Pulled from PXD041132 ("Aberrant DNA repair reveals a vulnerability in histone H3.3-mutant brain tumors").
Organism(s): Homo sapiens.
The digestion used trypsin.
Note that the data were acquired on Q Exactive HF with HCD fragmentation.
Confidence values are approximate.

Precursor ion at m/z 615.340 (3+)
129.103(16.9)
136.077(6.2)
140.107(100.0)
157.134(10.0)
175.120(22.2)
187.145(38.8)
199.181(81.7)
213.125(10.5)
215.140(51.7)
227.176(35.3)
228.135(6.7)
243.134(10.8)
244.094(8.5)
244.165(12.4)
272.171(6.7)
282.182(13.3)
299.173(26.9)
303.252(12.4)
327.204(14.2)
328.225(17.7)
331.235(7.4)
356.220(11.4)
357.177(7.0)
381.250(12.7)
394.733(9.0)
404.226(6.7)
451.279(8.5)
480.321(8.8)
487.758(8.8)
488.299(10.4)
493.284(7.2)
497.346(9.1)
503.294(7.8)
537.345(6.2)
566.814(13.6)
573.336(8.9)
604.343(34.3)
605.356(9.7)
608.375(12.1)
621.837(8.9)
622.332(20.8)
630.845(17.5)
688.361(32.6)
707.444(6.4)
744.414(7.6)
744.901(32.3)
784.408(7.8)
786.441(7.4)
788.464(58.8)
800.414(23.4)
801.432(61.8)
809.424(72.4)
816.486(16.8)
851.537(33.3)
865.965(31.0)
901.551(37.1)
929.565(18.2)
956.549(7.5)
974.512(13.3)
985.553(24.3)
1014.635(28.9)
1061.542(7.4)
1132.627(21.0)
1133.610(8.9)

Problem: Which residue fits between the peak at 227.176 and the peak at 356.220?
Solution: Peak-to-peak difference 129.044; matches glutamate (E), residue mass 129.043.

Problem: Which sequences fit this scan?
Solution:
1) ILELDQFK[Propionyl]GQQGQKR (fairly confident, 90%)

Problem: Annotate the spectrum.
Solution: y1 (175.120), a2 (199.181), internal LE-CO (215.140), b2 (227.176), internal LE (243.134), internal DQ (244.094), a3 (328.225), b3 (356.220), internal LDQ (357.177), y4 (488.299), y8^2+ (493.284), y9^2+ (566.814), y10-NH3^2+ (622.332), y10^2+ (630.845), y11^2+ (688.361), y6 (744.414), y12^2+ (744.901), y7-NH3 (784.408), y13-H2O^2+ (800.414), y7 (801.432), y13^2+ (809.424), y14^2+ (865.965), y8 (985.553), y9 (1132.627)